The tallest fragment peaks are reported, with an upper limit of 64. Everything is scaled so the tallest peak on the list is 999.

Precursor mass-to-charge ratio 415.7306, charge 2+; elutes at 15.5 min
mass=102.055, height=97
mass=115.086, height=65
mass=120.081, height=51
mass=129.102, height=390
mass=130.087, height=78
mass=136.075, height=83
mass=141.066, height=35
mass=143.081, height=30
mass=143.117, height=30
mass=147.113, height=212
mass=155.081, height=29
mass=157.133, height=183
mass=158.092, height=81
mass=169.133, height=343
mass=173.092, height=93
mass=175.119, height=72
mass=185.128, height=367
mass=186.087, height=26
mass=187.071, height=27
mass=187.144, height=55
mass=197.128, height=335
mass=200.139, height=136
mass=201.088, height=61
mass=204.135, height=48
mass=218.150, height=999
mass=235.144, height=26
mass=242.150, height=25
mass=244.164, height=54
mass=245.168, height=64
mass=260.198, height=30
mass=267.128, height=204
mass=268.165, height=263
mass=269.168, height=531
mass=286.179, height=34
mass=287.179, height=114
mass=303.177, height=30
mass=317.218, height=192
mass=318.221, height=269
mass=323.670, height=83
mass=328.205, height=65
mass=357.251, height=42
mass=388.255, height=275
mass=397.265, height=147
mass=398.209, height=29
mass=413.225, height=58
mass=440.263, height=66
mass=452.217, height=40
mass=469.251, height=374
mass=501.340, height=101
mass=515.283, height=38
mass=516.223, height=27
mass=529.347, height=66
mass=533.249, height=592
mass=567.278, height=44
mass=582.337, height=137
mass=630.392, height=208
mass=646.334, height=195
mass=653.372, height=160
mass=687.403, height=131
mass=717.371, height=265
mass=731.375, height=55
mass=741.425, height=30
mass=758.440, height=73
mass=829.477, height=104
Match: IALPM[Oxidation]NR (near certain)
PTMs: oxidation on M5
Intensity explained: 30%
Cleavages seen: 4 of 6
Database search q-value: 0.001
Species: Akkermansia muciniphila
Measured neutral mass: 829.447 Da
Stretches of unproven order: P4-N6
Fragment annotation: 157.133 = a2, 158.092 = y1-NH3, 175.119 = y1, 185.128 = b2, 267.128 = y4++, 323.670 = y5++, 469.251 = y4-CH4SO, 516.223 = y4-NH3, 533.249 = y4, 582.337 = y5-CH4SO, 646.334 = y5, 653.372 = y6-CH4SO, 717.371 = y6
Looks chimeric with: AAGEIAGLK (2+, m/z 415.24): 143.081 = b2, 147.113 = y1, 260.198 = y2, 317.218 = y3, 388.255 = y4, 501.340 = y5, 687.403 = y7, 758.440 = y8

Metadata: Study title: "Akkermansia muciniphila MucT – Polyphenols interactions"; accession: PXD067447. Organism(s): Akkermansia muciniphila ATCC BAA-835. Recorded for this sample: strain: MucT (ATCC BAA-835); material: cells; medium: basal medium; treatment: vehicle control; time: 21 h. Peptides were generated by digestion with trypsin. MS/MS on Orbitrap Exploris 480, fragmentation by HCD.